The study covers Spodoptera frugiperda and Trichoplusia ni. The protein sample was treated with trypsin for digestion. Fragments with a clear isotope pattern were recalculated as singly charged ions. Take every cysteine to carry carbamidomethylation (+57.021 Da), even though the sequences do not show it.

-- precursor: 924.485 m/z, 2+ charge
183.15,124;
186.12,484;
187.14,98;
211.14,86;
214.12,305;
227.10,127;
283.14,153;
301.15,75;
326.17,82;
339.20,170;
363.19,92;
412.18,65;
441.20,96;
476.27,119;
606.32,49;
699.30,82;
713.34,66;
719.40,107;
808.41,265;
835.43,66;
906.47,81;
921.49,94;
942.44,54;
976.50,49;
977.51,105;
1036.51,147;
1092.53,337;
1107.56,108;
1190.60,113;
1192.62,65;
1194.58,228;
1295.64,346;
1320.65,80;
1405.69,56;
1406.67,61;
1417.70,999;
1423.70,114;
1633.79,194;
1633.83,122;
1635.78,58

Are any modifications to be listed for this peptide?
None.

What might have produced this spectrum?
TLPLQTSADIGSSTESLK
Certainty: firm

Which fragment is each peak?
  476.27 y4
  808.41 y8
  921.49 y9
  1036.51 y10
  1107.56 y11
  1194.58 y12
  1295.64 y13
  1423.70 y14
  1633.83 y16
  1405.69 y14-H2O
  1406.67 y14-NH3
  187.14 a2
  339.20 internal PLQ

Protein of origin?
GTPase-activating protein (LOC113492784, A0A7E5VDD8, Trichoplusia ni), residues 995 to 1012.

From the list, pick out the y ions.
y4, y8, y9, y10, y11, y12, y13, y14 and y16.

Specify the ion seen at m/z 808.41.
The peak at m/z 808.41 is assigned to y8, which represents the last 8 residues (GSSTESLK), charge 1+.